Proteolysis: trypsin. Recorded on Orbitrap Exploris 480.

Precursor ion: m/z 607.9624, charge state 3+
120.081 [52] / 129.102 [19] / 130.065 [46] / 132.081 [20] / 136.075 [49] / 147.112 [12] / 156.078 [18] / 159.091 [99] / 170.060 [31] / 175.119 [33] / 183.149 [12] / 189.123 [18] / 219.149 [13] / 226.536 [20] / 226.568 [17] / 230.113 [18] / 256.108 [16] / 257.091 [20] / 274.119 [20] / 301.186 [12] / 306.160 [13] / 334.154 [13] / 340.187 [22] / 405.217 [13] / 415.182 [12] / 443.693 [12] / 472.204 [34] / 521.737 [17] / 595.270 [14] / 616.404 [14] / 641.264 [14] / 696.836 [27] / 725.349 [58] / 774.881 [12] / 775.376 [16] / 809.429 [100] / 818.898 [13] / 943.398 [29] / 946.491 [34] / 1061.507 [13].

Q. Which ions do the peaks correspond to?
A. 175.119 y(1) | 809.429 y(6) | 405.217 y(6)++ | 946.491 y(7) | 1061.507 y(8) | 696.836 y(11)++ | 725.349 y(12)++ | 774.881 y(13)++ | 274.119 b(2) | 256.108 b(2)-H2O | 120.081 imm(F) | 136.075 imm(Y) | 159.091 imm(W) | 775.376 y(13)++ iso1

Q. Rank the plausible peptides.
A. WSVGPSFDHPFNIYR (0.99)

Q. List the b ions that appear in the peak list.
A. b2.

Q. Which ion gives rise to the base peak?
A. That's y(6) at m/z 809.429, in other words the last 6 residues (PFNIYR), charge 1+.

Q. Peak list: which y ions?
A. y1, y6, y7, y8, y11, y12 and y13.